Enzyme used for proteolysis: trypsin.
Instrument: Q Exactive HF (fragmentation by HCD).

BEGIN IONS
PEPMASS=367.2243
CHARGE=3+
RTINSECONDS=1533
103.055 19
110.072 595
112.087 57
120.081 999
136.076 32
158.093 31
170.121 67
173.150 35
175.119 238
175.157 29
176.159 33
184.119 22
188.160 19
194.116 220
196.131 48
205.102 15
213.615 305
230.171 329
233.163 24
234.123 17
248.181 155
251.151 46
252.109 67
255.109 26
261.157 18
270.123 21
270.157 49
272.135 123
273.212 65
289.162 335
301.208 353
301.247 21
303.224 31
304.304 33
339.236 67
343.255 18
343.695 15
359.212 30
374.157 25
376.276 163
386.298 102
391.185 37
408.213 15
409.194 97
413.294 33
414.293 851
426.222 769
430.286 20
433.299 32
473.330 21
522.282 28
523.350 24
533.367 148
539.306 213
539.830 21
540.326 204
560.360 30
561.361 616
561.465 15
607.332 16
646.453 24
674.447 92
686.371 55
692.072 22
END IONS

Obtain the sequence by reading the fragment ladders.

A neutral mass of 1098.651 Da follows from the precursor at m/z 367.2243 with charge 3+.

The y ions, taken from the C-terminus, build up from water plus a proton (19.018):
y1 175.119: +156.101 = R
y2 289.162: +114.043 = N
y3 426.222: +137.060 = H
y4 539.306: +113.084 = L/I
y5 686.371: +147.065 = F
Final y -> MH+: 413.29 = a gap (could be A + L/I, after taking off the terminal +229.16, in either order)

Take a proton (1.007) as the start and read the b series from the N-terminus:
b1 301.208: +300.201 = A with the terminal +229.16
b2 414.293: +113.085 = L/I
b3 561.361: +147.068 = F
b4 674.447: +113.086 = L/I
Subtracting water and the last b ion from MH+: 407.20 = residues not identified by this step

Peptide matched to the spectrum: (tmt)-ALFLHNR, computed mass 1098.650 Da. The mass differences alone cannot distinguish L from I.

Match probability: 0.99
Annotation:
* 175.119 = y(1)
* 289.162 = y(2)
* 426.222 = y(3)
* 213.615 = y(3)^2
* 539.306 = y(4)
* 270.157 = y(4)^2
* 686.371 = y(5)
* 343.695 = y(5)^2
* 301.208 = b(1)
* 414.293 = b(2)
* 561.361 = b(3)
* 674.447 = b(4)
* 158.093 = y(1)-NH3
* 272.135 = y(2)-NH3
* 408.213 = y(3)-H2O
* 409.194 = y(3)-NH3
* 205.102 = y(3)-NH3^2
* 522.282 = y(4)-NH3
* 273.212 = a(1)
* 386.298 = a(2)
* 533.367 = a(3)
* 646.453 = a(4)
* 251.151 = internal-LH
* 252.109 = internal-HN
* 110.072 = Imm-H
* 112.087 = Imm-R-NH3
* 120.081 = Imm-F
* 230.171 = cleaved tag